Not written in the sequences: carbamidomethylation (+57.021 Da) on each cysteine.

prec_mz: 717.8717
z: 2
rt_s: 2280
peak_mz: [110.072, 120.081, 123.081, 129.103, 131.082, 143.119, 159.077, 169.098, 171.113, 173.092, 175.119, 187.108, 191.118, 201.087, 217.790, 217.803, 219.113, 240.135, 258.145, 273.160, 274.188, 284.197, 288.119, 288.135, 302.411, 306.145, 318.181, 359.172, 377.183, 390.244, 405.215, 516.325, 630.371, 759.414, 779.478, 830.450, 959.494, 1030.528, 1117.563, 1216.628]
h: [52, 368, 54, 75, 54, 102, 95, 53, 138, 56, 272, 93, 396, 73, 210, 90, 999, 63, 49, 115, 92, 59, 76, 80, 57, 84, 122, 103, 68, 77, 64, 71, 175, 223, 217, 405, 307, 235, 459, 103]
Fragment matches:
mz,ion
175.12,y1 +R
274.19,y2 +V
516.33,y3 +K(+114.04)
630.37,y4 +N
759.41,y5 +E
830.45,y6 +A
959.49,y7 +E
1030.53,y8 +A
1117.56,y9 +S
1216.63,y10 +V
219.11,b2 +FA
318.18,b3 +V
405.22,b4 +S
191.12,a2
131.08,SA-CO internal
143.12,AV-CO internal
159.08,SA internal
169.10,VS-H2O internal
171.11,AV internal
173.09,AE-CO internal
187.11,VS internal
201.09,AE internal
240.14,AVS-H2O internal
258.15,AVS internal
288.12,SAE internal
120.08,immonium F
Top candidate: FAVSAEAENK(+114.04)VR - very high
Mods: a diglycine remnant of ubiquitin on K10
Formula: C61H99N19O21
Theoretical neutral mass: 1433.7263 Da
Share of listed intensity explained: 79%
Cleavages seen: 10 of 11
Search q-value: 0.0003
From protein: Protein KHNYN (KHNYN, O15037)
Location: 14-25
Taxon: Homo sapiens
Neutral mass: 1433.729 Da

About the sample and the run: The material is from Homo sapiens. Lysis in SDC buffer, reduction/alkylation, trypsin/LysC digestion; basic reversed-phase fractionation into 96 fractions concatenated into pools; K-ε-GG antibody diGly enrichment; nanoLC (50 cm C18) on Q Exactive HF-X, DDA Top12 HCD for library. Sample conditions: strain: U2OS; material: cells; treatment: MG132 (proteasome inhibitor); dose: 10 µM; time: 4 h; medium: DMEM with 10% fetal bovine serum; extract: diGly (K-ε-GG) antibody enrichment; fraction: pool P2. Digestion: trypsin. For these spectra the fragmentation method was HCD.